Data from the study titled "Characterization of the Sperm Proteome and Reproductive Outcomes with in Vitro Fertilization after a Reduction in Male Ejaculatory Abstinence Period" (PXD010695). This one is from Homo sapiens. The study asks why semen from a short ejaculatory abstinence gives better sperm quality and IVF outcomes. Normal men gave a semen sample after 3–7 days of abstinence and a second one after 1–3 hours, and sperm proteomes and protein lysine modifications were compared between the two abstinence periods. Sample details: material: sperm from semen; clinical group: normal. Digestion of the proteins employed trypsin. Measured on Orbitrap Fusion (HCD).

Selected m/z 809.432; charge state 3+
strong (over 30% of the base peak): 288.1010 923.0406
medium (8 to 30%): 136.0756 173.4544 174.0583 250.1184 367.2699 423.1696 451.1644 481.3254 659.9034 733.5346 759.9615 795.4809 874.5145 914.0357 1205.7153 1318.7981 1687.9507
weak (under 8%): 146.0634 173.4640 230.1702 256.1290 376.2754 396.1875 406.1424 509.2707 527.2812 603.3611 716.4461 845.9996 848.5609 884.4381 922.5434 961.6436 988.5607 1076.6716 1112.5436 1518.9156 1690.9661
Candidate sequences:
1. (ac)-MNYMPGTASLIEDIDK(tmt)K(tmt)	confident
Elemental formula: C101[13C]8H178N22[15N]2O33S2
Calculated monoisotopic mass: 2425.2639 Da
Precursor neutral mass: 2425.274 Da
Peak assignments:
376.2754: y1+
733.5346: y2+
367.2699: y2++
848.5609: y3+
961.6436: y4+
481.3254: y4++
1076.6716: y5+
1205.7153: y6+
603.3611: y6++
1318.7981: y7+
659.9034: y7++
716.4461: y8++
1518.9156: y9+
759.9615: y9++
795.4809: y10++
845.9996: y11++
874.5145: y12++
923.0406: y13++
988.5607: y14++
174.0583: b1+
288.1010: b2+
451.1644: b3+
914.0357: y13-H2O++
146.0634: a1+
423.1696: a3+
256.1290: PGT internal
527.2812: PGTASL internal
136.0756: imm. Y
230.1702: whole tag